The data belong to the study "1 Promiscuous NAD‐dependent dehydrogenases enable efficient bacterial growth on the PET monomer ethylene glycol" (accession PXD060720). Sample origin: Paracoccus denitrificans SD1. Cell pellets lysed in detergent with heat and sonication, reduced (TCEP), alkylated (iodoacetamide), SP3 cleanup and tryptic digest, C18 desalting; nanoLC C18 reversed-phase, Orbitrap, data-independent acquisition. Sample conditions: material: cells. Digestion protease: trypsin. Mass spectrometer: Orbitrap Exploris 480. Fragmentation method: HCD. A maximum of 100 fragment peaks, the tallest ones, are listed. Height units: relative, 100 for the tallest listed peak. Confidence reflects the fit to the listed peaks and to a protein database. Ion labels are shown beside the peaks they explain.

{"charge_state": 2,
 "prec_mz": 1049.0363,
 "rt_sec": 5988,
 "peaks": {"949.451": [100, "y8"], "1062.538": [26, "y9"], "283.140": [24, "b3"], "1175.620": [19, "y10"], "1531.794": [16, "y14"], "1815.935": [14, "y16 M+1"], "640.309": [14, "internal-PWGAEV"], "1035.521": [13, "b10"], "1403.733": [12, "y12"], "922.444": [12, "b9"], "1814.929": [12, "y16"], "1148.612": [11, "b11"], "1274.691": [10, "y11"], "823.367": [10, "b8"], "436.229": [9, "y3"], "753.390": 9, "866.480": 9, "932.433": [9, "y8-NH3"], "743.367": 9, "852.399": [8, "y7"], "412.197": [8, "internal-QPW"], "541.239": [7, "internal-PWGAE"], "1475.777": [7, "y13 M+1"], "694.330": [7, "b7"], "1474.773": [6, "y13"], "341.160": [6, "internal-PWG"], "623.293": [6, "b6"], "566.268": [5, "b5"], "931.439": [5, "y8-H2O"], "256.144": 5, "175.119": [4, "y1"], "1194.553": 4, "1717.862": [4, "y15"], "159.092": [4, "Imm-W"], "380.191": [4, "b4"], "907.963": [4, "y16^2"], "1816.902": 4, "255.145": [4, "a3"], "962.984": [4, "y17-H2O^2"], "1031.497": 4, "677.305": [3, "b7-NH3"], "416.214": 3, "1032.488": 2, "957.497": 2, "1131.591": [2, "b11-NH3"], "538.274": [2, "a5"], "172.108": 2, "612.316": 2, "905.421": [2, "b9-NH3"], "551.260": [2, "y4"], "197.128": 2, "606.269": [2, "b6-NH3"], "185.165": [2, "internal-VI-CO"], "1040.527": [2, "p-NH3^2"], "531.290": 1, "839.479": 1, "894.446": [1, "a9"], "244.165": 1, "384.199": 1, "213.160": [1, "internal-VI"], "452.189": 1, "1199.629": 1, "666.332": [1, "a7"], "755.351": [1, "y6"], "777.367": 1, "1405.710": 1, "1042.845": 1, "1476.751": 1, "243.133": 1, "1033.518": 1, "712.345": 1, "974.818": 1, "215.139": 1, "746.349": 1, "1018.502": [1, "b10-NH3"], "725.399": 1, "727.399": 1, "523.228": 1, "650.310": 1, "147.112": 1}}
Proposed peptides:
1) PGQPWGAEVILPPGFDFNR (fairly confident, 90%)
PTMs: none
Chemical formula: C99H141N25O26
Precursor mass error: +4.8 ppm
Backbone bonds with an ion: 14 of 18
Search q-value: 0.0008
Taxon: Paracoccus denitrificans